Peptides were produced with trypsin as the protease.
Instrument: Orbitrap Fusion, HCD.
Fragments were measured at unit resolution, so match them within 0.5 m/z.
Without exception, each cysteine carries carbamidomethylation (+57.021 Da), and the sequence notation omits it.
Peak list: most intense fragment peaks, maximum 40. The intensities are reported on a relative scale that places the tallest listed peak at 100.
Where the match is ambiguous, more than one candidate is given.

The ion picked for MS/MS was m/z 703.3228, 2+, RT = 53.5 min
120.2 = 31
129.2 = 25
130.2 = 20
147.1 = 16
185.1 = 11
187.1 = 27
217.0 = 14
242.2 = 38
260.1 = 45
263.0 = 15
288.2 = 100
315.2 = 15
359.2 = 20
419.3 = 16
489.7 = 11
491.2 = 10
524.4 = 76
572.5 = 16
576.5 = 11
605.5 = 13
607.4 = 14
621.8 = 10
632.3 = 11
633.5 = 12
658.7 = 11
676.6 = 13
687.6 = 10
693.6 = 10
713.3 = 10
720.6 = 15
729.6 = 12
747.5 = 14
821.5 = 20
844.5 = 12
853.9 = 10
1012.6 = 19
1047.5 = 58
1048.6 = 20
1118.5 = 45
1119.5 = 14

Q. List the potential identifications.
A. TWAPETDWSQGK, probability 0.99

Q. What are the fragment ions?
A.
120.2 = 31 [?]
129.2 = 25 [y1-H2O]
130.2 = 20 [?]
147.1 = 16 [y1]
185.1 = 11 [?]
187.1 = 27 [y2-NH3]
217.0 = 14 [?]
242.2 = 38 [?]
260.1 = 45 [a2]
263.0 = 15 [?]
288.2 = 100 [b2]
315.2 = 15 [y3-NH3]
359.2 = 20 [b3]
419.3 = 16 [y4]
489.7 = 11 [?]
491.2 = 10 [?]
524.4 = 76 [y9^2]
572.5 = 16 [?]
576.5 = 11 [?]
605.5 = 13 [?]
607.4 = 14 [?]
621.8 = 10 [?]
632.3 = 11 [?]
633.5 = 12 [?]
658.7 = 11 [?]
676.6 = 13 [?]
687.6 = 10 [?]
693.6 = 10 [?]
713.3 = 10 [?]
720.6 = 15 [?]
729.6 = 12 [?]
747.5 = 14 [?]
821.5 = 20 [y7]
844.5 = 12 [?]
853.9 = 10 [?]
1012.6 = 19 [?]
1047.5 = 58 [y9]
1048.6 = 20 [y9 iso1]
1118.5 = 45 [y10]
1119.5 = 14 [y10 iso1]

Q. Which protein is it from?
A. Metallophosphoesterase (KEC54_25465, A0AAX3WGL6), residues 116 to 127 (other genes whose proteins hold it: 1).